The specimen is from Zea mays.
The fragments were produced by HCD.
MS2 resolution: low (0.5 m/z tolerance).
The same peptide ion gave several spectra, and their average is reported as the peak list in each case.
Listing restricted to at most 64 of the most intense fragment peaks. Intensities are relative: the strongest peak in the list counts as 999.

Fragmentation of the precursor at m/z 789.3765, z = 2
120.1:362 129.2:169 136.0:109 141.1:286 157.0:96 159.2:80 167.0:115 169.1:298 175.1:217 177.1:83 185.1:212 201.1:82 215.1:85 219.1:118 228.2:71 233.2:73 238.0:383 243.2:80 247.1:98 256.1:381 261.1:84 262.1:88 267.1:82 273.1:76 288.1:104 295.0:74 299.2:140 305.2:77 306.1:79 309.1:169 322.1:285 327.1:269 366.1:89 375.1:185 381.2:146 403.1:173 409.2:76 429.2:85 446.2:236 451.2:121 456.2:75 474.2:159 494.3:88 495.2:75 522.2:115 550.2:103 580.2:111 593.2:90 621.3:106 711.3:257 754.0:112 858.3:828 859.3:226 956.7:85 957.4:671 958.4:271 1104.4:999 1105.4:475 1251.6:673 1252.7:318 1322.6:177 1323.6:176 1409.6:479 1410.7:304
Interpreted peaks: 1104.4 y8 | 858.3 y6 | 1251.6 y9 | 957.4 y7 | 1409.6 y11 | 1105.4 y8 iso1 | 238.0 b3-H2O | 256.1 b3 | 120.1 imm(F) | 1252.7 y9 iso1 | 1410.7 y11 iso1 | 169.1 b2 | 141.1 a2 | 322.1 y2 | 958.4 y7 iso1 | 327.1 b4 | 711.3 y5 | 446.2 a5 | 859.3 y6 iso1 | 175.1 y1 | 1322.6 y10 | 1323.6 y10 iso1 | 309.1 b4-H2O | 474.2 b5 | 299.2 a4 | 451.2 y3 | 754.0 y12++ | 580.2 y4 | 621.3 b6 | 157.0 y1-H2O | 593.2 a6 | 305.2 y2-NH3 | 456.2 b5-H2O | 228.2 a3
Call: APSAFFVFMEEFR
Reliability: 99%
Not ruled out: none
Modifications: none | Formula: C76H104N16O19S | Calculated monoisotopic mass: 1576.7384 Da | Bonds covered: 12 of 12 | Protein match: DNA-binding protein MNB1B (MNB1B, P27347) | Protein positions: 44-56